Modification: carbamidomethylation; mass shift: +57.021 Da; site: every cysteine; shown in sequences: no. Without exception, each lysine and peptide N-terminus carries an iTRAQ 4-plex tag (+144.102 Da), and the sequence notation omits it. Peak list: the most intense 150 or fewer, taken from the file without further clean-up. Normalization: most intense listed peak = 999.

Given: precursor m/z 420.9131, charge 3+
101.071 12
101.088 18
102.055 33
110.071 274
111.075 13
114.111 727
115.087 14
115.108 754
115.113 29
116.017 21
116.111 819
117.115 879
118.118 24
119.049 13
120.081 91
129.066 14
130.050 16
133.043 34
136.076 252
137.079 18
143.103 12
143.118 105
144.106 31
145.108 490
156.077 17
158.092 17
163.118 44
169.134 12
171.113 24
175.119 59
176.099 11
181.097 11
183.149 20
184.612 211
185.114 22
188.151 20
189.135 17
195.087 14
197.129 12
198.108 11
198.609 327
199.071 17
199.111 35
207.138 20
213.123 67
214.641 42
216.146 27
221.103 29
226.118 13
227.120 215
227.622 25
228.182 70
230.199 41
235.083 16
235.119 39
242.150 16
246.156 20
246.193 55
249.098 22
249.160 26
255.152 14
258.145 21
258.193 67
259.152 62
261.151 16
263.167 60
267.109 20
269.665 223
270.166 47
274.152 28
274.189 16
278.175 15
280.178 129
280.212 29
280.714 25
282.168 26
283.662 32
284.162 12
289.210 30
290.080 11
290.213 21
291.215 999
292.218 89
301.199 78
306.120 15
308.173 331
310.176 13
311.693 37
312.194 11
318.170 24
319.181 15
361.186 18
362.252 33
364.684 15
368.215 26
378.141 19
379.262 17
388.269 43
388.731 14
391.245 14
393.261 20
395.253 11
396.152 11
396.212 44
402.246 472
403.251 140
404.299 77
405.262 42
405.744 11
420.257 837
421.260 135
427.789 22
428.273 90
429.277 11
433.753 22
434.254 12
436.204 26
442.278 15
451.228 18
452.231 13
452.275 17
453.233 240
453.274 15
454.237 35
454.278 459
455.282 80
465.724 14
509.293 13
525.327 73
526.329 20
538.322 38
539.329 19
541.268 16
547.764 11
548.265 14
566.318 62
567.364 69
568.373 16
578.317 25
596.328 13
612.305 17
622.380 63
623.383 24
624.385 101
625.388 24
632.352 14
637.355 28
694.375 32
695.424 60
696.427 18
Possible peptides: {"NHGIAGLYK": "near certain"}
Mods: only the fixed ones
Molecular formula: C52[13C]6H93N15[15N]2O14
Mass error: -4.4 ppm
Intensity explained: 63%
Cleavages seen: 8 of 8
Species: Mus musculus
Observed mass: 1259.717 Da
Residues whose order the peaks leave open: none
Assigned peaks: 291.215 y1, 454.278 y2, 567.364 y3, 624.385 y4, 695.424 y5, 259.152 b1, 396.212 b2, 198.609 b2²⁺, 453.233 b3, 227.120 b3²⁺, 566.318 b4, 283.662 b4²⁺, 637.355 b5, 319.181 b5²⁺, 694.375 b6, 274.189 y1-NH3, 436.204 b3-NH3, 310.176 b5-H2O²⁺, 368.215 a2, 538.322 a4, 101.071 AG-CO internal, 129.066 AG internal, 143.118 GI-CO internal, 171.113 GI internal, 195.087 HG internal, 242.150 GIA internal, 308.173 HGI internal, 110.071 H immonium, 136.076 Y immonium, 145.108 intact tag, 114.111 tag reporter, 115.108 tag reporter, 115.113 tag reporter, 116.111 tag reporter, 117.115 tag reporter, 111.075 H immonium isotope, 118.118 tag reporter isotope, 137.079 Y immonium isotope, 199.111 b2²⁺ isotope, 227.622 b3²⁺ isotope, 284.162 b4²⁺ isotope, 292.218 y1 isotope, 454.237 b3 isotope, 455.282 y2 isotope, 539.329 a4 isotope, 625.388 y4 isotope, 696.427 y5 isotope

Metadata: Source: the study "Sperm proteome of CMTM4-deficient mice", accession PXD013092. Taxonomy: Mus musculus. Experimental condition: material: sperm; itraq mix: Cmtm4 knockout and wild type. Digestion of the proteins employed trypsin. Measurements were performed with Q Exactive as the instrument.